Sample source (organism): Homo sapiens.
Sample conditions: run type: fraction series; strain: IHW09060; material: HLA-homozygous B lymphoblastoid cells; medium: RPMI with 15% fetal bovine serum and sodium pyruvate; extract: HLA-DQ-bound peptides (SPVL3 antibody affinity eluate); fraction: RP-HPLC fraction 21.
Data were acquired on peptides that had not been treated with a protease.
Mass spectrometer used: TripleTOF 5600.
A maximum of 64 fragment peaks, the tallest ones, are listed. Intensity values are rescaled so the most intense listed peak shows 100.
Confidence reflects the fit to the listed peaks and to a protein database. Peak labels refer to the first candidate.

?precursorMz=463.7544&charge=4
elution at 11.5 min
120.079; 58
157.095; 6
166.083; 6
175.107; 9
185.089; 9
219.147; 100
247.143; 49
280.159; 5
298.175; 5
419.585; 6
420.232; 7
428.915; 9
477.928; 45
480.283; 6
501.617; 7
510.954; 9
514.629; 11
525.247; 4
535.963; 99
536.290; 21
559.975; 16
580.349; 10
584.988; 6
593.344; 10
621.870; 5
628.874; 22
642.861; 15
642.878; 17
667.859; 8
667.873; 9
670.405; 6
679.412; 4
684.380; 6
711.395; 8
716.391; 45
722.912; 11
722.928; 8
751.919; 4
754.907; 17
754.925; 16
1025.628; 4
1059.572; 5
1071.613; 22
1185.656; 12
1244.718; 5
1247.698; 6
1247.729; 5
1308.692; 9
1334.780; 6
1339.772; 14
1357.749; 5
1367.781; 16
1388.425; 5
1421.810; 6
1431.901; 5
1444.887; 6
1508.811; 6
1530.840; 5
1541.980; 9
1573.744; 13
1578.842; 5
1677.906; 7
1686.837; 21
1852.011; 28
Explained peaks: 175.11 y(2); 1308.69 y(12); 1421.81 y(13); 711.40 y(13) 2+; 1508.81 y(14); 754.91 y(14) 2+; 535.96 y(15) 3+; 584.99 y(16) 3+; 247.14 b(2); 716.39 b(13) 2+; 477.93 b(13) 3+; 1530.84 b(14); 510.95 b(14) 3+; 1677.91 b(15); 559.98 b(15) 3+; 157.10 y(2)-H2O; 722.91 y(14)-CH4SO 2+; 420.23 b(8)-NH3 2+; 1357.75 b(12)-NH3; 219.15 a(2); 1852.01 p; 185.09 internal PS; 298.18 internal PSI; 120.08 imm F; 536.29 y(15) 3+ isotope
Top hit: VFPSIVGRPRHQGVM[Oxidation]VG [0.99]
Chemical formula: C82H134N26O21S; Calculated mass: 1850.9938 Da; Precursor error: -2.8 ppm; Intensity explained: 63%; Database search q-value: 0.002; Observed mass: 1850.988 Da; Order taken from the database: V6-G13, V16-G17